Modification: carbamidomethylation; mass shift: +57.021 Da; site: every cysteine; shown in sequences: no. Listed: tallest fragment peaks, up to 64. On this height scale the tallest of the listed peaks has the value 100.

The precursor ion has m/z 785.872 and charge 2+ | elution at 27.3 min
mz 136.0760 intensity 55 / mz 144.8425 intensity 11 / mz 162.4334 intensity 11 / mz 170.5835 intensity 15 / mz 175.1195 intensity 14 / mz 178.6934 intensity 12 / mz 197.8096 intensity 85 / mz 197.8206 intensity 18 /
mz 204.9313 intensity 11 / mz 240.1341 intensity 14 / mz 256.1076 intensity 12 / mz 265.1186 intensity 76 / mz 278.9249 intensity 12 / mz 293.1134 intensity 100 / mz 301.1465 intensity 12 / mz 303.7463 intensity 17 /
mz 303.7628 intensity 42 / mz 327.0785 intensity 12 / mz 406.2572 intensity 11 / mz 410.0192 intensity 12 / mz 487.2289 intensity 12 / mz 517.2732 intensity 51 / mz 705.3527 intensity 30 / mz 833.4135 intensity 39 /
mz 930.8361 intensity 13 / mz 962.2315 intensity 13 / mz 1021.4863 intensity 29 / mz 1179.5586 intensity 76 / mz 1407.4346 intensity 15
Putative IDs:
- YEVSASTQSTPASSR	99%
Molecular formula: C64H103N19O27
Calculated mass: 1569.7271 Da
Bond coverage: 7 of 14
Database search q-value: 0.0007
Neutral mass: 1569.729 Da
Interpreted peaks:
mz 136.0760 intensity 55 ann imm(Y) / mz 144.8425 intensity 11 ann unassigned / mz 162.4334 intensity 11 ann unassigned / mz 170.5835 intensity 15 ann unassigned / mz 175.1195 intensity 14 ann y1 / mz 178.6934 intensity 12 ann unassigned / mz 197.8096 intensity 85 ann unassigned / mz 197.8206 intensity 18 ann unassigned /
mz 204.9313 intensity 11 ann unassigned / mz 240.1341 intensity 14 ann unassigned / mz 256.1076 intensity 12 ann unassigned / mz 265.1186 intensity 76 ann a2 / mz 278.9249 intensity 12 ann unassigned / mz 293.1134 intensity 100 ann b2 / mz 301.1465 intensity 12 ann unassigned / mz 303.7463 intensity 17 ann unassigned /
mz 303.7628 intensity 42 ann unassigned / mz 327.0785 intensity 12 ann unassigned / mz 406.2572 intensity 11 ann unassigned / mz 410.0192 intensity 12 ann unassigned / mz 487.2289 intensity 12 ann unassigned / mz 517.2732 intensity 51 ann y5 / mz 705.3527 intensity 30 ann y7 / mz 833.4135 intensity 39 ann y8 /
mz 930.8361 intensity 13 ann unassigned / mz 962.2315 intensity 13 ann unassigned / mz 1021.4863 intensity 29 ann y10 / mz 1179.5586 intensity 76 ann y12 / mz 1407.4346 intensity 15 ann unassigned

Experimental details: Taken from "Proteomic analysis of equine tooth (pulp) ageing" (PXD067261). Source species: Equus caballus. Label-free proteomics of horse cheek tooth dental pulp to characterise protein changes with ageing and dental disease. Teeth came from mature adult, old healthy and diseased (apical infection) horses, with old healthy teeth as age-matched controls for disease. Experimental condition: material: dental pulp of cheek tooth; extract: guanidine hydrochloride extract. The proteins underwent trypsin digestion. The instrument was Q Exactive HF.